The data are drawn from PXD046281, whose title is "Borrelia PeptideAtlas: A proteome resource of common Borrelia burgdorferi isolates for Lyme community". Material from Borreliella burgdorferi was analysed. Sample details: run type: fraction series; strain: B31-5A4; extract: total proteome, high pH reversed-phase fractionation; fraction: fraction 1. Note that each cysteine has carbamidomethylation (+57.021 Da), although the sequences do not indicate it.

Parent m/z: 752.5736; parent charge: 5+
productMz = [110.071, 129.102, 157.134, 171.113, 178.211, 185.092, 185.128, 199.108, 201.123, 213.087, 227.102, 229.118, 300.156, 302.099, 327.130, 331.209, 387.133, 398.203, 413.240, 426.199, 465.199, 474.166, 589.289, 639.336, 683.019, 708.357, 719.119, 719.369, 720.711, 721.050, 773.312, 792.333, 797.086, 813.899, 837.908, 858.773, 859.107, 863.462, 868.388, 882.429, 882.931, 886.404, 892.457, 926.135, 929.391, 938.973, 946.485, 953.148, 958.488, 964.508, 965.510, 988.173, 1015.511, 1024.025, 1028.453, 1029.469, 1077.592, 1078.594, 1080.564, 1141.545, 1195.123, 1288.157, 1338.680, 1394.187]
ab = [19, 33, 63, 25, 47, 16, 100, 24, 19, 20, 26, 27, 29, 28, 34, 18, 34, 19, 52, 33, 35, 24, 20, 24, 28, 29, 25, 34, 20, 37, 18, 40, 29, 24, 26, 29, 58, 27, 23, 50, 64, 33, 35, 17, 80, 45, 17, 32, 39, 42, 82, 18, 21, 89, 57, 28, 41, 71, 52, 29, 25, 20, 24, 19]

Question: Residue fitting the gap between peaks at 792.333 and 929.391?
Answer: Observed 137.058, residue mass 137.059, matched to histidine (H).

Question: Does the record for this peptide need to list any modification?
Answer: Nope.

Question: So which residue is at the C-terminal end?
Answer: It is lysine (K).

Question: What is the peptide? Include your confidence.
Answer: IAIDPECSPTTGEDIIGIIHKDEIIVHNENCQK
Chance of being right: 99%

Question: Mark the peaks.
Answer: {"b2": 185.128, "y17^2": 1024.025, "y7": 929.391, "y14^2 iso1": 882.931, "a2": 157.134, "y22^3 iso1": 859.107, "y8": 1028.453, "b4": 413.240, "y18^2": 1080.564, "y14^2": 882.429, "y15^2": 938.973, "y6": 792.333, "y25^3": 958.488, "y18^3 iso1": 721.050, "y23^3": 892.457, "y7^2": 465.199, "internal-PEC": 387.133, "b8": 886.404, "y1-H2O": 129.102, "y22^3": 858.773, "y9": 1141.545, "internal-AID": 300.156, "internal-GED": 302.099, "y8 iso1": 1029.469, "y17^3": 683.019, "internal-ID": 229.118, "internal-PE": 227.102, "internal-IG": 171.113, "internal-PT": 199.108, "b6": 639.336, "internal-PECS": 474.166, "y13^2": 813.899, "b8-H2O": 868.388, "y17-NH3^2": 1015.511, "internal-DP": 213.087, "y18^3": 720.711, "internal-ID-CO": 201.123, "H immonium": 110.071, "y24^3": 926.135, "internal-SP": 185.092}